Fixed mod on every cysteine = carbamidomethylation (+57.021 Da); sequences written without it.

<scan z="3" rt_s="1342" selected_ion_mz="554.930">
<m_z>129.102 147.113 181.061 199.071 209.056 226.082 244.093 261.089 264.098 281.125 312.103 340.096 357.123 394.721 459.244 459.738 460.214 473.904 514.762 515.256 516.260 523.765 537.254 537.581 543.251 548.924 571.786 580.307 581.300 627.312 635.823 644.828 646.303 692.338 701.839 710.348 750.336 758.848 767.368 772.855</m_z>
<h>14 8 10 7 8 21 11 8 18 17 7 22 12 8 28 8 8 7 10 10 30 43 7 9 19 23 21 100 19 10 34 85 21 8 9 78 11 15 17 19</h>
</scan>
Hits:
- ENMEIEERERAEK, probability 99%
Mods: none; Theoretical neutral mass: 1661.7679 Da; Cleavages seen: 8 of 12; Protein match: SWI/SNF-related matrix-associated actin-dependent regulator of chromatin subfamily A member 1 (SMARCA1, P28370); Measured neutral mass: 1661.768 Da
Labelled peaks:
- y_1-H2O, 129.102
- y_1, 147.113
- b_2-H2O, 226.082
- b_2, 244.093
- internal-ME, 261.089
- b_3-H2O, 357.123
- y_6++, 394.721
- y_7++, 459.244
- y_11+++, 473.904
- y_8-H2O++, 514.762
- y_8-NH3++, 515.256
- y_8++, 523.765
- p-H2O+++, 548.924
- y_9++, 580.307
- y_10-H2O++, 635.823
- y_10++, 644.828
- y_11-NH3++, 701.839
- y_11++, 710.348
- y_12++, 767.368

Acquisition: In terms of species, the sample is from Homo sapiens. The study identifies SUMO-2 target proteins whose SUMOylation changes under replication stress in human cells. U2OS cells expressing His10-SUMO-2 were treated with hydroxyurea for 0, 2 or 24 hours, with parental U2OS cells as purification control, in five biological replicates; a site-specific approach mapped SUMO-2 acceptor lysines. Sample conditions: strain: U2OS; treatment: hydroxyurea; time: 24 h; extract: His10-SUMO-2 conjugate purification (denaturing). Cleavage enzyme: trypsin. Fragment ions were generated by HCD.